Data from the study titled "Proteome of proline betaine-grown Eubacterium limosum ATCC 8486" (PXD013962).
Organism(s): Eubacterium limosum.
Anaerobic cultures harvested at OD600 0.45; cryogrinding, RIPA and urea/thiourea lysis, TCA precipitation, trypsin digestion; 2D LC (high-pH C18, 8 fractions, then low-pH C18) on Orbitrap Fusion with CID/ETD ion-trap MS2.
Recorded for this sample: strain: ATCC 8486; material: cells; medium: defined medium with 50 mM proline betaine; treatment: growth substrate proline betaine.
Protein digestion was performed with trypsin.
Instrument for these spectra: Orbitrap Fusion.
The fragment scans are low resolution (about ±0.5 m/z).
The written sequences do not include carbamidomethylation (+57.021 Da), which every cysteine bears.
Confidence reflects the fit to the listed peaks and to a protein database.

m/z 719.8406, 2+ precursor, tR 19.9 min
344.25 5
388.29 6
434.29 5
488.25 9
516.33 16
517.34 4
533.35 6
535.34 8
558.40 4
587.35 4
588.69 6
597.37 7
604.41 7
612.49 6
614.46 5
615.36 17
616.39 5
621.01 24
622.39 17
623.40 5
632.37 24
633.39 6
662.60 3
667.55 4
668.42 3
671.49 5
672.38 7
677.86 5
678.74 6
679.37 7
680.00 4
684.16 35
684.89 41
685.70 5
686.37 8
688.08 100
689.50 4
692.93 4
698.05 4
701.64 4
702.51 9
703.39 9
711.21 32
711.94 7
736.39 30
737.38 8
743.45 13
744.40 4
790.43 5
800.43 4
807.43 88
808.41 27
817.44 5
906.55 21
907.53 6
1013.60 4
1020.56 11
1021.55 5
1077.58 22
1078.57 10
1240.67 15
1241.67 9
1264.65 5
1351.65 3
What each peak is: 344.25 b3-H2O, 388.29 y3, 516.33 b5-NH3, 533.35 b5, 535.34 y4, 614.46 b6-H2O, 615.36 b6-NH3, 616.39 b6-NH3 13C, 621.01 y11^2, 622.39 y5, 623.40 y5 13C, 632.37 b6, 633.39 b6 13C, 671.49 y12^2, 686.37 b7-NH3, 711.21 parent-H2O^2, 736.39 y6, 737.38 y6 13C, 790.43 y7-NH3, 800.43 b8-NH3, 807.43 y7, 808.41 y7 13C, 817.44 b8, 906.55 y8, 907.53 y8 13C, 1020.56 y9, 1021.55 y9 13C, 1077.58 y10, 1078.57 y10 13C, 1240.67 y11, 1241.67 y11 13C, 1264.65 b12
Putative IDs:
  PTYGNVANSM[Oxidation]NVR 0.99
Mods: oxidation on M10
Precursor error: -0.3 ppm
Share of listed intensity explained: 58%
Bond coverage: 11 of 12
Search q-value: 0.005
Residues whose order the peaks leave open: N11-V12